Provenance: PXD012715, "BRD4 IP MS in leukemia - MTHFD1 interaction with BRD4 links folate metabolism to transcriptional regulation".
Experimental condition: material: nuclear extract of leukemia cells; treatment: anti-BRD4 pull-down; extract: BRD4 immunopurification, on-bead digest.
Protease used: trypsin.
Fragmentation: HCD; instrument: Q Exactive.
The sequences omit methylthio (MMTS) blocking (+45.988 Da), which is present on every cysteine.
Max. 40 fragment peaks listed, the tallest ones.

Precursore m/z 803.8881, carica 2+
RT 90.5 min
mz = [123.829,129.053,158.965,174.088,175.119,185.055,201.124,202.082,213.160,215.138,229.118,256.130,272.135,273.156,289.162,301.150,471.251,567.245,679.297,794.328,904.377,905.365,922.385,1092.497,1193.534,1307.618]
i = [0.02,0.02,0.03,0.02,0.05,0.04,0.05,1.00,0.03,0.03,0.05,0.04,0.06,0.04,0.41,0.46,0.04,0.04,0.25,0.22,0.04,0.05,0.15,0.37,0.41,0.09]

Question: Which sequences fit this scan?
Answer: SNVLTGLQDSSTDNR
Conf.: near certain, 99%

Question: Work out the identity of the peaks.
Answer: 174.088: a2; 175.119: y1; 185.055: b2-NH3; 202.082: b2; 213.160: internal VL; 215.138: internal LT; 272.135: y2-NH3; 273.156: a3; 289.162: y2; 301.150: b3; 679.297: y6; 794.328: y7; 904.377: y8-H2O; 905.365: y8-NH3; 922.385: y8; 1092.497: y10; 1193.534: y11